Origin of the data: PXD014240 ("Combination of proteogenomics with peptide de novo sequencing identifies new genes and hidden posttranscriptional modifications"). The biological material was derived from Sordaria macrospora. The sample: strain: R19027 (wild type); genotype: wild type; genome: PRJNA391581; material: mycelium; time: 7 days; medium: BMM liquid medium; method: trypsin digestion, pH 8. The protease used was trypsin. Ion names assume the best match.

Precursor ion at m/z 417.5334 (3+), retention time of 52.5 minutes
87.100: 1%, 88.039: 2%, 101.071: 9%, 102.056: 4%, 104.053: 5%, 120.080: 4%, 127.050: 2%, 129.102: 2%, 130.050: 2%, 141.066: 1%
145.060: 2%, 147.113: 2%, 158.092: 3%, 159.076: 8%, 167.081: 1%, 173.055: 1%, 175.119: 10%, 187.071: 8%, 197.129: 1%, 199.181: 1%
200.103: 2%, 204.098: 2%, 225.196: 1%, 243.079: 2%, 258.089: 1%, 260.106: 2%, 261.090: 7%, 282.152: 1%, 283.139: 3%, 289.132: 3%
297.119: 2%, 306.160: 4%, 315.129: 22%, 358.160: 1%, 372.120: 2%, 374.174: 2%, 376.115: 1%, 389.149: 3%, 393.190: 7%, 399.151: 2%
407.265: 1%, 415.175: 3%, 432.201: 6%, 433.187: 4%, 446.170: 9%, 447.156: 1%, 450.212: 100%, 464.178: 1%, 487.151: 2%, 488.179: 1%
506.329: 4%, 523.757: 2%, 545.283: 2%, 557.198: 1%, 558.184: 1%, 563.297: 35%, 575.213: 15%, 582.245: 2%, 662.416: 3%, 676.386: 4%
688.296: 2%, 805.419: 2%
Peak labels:
175.119,y1
306.160,y2
393.190,y3
450.212,y4
563.297,y5
282.152,y5²⁺
676.386,y6
805.419,y7
187.071,b2
315.129,b3
446.170,b4
575.213,b5
688.296,b6
158.092,y1-NH3
289.132,y2-NH3
432.201,y4-H2O
433.187,y4-NH3
545.283,y5-H2O
523.757,y9-H2O²⁺
297.119,b3-H2O
557.198,b5-H2O
558.184,b5-NH3
88.039,a1
159.076,a2
127.050,internal GS-H2O
145.060,internal GS
200.103,internal AQ
243.079,internal ME-H2O
260.106,internal QM
261.090,internal ME
374.174,internal MEI
389.149,internal QME
101.071,Q immonium
102.056,E immonium
104.053,M immonium
Suggested sequence: DAQMEIIGSMR, 99%
Modifications: none
Precursor mass error: -0.9 ppm
Protein match: F-actin-capping protein subunit beta (SMACR_05175, A0A8S8ZTX3)
Residues: 276-286
Protein's organism: Sordaria macrospora